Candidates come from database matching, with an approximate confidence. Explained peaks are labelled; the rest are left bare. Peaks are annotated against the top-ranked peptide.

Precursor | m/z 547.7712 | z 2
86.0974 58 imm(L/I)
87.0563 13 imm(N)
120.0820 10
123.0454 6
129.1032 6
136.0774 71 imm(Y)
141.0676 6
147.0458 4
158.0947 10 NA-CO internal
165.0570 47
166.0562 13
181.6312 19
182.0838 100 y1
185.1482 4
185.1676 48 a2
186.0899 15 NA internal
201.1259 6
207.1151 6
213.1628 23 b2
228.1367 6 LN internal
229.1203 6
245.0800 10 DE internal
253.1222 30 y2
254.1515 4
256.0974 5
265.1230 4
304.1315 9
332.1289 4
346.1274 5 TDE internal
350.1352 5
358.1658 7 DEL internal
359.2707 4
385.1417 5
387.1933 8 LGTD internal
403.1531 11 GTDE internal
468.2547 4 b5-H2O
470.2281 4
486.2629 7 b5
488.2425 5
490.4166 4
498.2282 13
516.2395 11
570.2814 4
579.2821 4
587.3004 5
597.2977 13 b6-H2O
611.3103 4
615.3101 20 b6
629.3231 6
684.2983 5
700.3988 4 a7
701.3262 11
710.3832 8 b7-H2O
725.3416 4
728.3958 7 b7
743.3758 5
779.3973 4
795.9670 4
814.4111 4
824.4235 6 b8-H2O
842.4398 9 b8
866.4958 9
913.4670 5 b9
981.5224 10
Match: VLGTDELNAY
Confidence in the match: confident, 99%
Alternative assignments: nothing close
PTMs: none
Matched intensity: 63%
Observed mass: 1093.528 Da
Specificity: one end was not made by the enzyme

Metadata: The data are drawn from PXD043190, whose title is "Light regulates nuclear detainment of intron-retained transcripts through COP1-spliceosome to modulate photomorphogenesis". The origin of the sample is Arabidopsis thaliana. The sample: genotype: DCS1 overexpression (YFP tag); treatment: immunoprecipitation bait DCS1 (YFP tag). Protease used: trypsin. Data were collected with HCD fragmentation on Orbitrap Fusion.